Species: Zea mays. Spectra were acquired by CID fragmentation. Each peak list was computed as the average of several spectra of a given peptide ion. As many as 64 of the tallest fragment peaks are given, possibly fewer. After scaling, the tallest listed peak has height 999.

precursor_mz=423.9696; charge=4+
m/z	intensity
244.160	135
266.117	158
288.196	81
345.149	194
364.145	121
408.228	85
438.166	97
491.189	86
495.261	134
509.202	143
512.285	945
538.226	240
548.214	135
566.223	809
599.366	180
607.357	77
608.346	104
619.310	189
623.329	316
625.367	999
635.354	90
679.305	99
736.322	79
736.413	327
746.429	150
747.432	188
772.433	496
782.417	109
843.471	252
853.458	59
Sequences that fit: {"GAHAGDGLGNAFLSHIR": "99%"}
Modified residues: none; Elemental formula: C73H113N25O22; Monoisotopic mass: 1691.8492 Da; Share of listed intensity explained: 70%; Backbone bonds with an ion: 10 of 16; Residues whose order the peaks leave open: G1-H3, A4-D6, S14-H15, I16-R17
What each peak is:
244.160	135	unknown
266.117	158	b3
288.196	81	y2
345.149	194	unknown
364.145	121	unknown
408.228	85	y3-NH3
438.166	97	unknown
491.189	86	b6-H2O
495.261	134	y4-NH3
509.202	143	b6
512.285	945	y4
538.226	240	a7
548.214	135	b7-H2O
566.223	809	b7
599.366	180	unknown
607.357	77	y5-H2O
608.346	104	y5-NH3
619.310	189	unknown
623.329	316	unknown
625.367	999	y5
635.354	90	unknown
679.305	99	b8
736.322	79	b9
736.413	327	unknown
746.429	150	unknown
747.432	188	unknown
772.433	496	y6
782.417	109	unknown
843.471	252	y7
853.458	59	unknown